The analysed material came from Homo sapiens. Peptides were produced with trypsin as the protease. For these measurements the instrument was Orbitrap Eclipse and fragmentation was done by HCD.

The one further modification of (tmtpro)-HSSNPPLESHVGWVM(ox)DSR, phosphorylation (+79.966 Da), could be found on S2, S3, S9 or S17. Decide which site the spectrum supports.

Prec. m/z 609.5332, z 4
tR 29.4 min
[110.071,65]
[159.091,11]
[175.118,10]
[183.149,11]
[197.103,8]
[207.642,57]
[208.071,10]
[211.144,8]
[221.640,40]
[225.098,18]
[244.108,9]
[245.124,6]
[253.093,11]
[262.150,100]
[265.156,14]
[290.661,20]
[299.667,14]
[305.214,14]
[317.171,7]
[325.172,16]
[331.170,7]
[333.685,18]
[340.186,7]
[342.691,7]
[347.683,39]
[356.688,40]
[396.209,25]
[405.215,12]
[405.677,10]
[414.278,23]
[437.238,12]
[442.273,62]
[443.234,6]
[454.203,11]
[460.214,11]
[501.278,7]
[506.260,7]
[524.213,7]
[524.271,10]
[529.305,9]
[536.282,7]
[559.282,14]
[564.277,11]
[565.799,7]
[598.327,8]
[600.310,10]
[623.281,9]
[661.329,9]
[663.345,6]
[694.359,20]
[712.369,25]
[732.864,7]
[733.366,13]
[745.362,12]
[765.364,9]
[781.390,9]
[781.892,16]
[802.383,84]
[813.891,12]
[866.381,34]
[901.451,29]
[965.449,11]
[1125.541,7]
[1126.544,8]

site: S3 | peptide: (tmtpro)-HSS(ph)NPPLESHVGWVM(ox)DSR. Supporting ion data: b(2)^2 at 265.156 and b(2) at 529.305. Fit: S3, not S2. Judged by b(4)^2 at 405.677 and b(5)^2 at 454.203, the fit is to S3 and not to S9. The ion evidence from y(2) at 262.150, b(5)^2 at 454.203 and y(7) at 866.381 matches a modified S3 and not a modification on S17.

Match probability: 99%
Fragment annotation: y(2) = 262.150, y(7)-64 = 802.383, Imm-H = 110.071, b(1) = 442.273, b(1)^2 = 221.640, b(4)-98^2 = 356.688, y(7) = 866.381, y(8)-64 = 901.451, b(4)-98 = 712.369, a(1) = 414.278, internal-SH = 225.098, b(3)-98^2 = 299.667, y(5)-64 = 559.282, cleaved tag = 305.214, b(2)^2 = 265.156, y(6)-64 = 745.362, b(5)-98^2 = 405.215, internal-PPLE = 437.238, Imm-W = 159.091, y(4)-64 = 460.214, internal-PL-28 = 183.149, internal-PLESH = 564.277, b(5)^2 = 454.203, y(8) = 965.449, b(4)^2 = 405.677, y(1) = 175.118, internal-PPLES = 524.271, y(5) = 623.281, internal-PPLESH = 661.329, internal-GW = 244.108, b(2) = 529.305, internal-SH-28 = 197.103, b(3)-98 = 598.327, y(10)-64 M+1 = 1126.544, internal-PL = 211.144, y(4) = 524.213, y(10)-64 = 1125.541, internal-PLE = 340.186, internal-PLESHV = 663.345, y(2)-17 = 245.124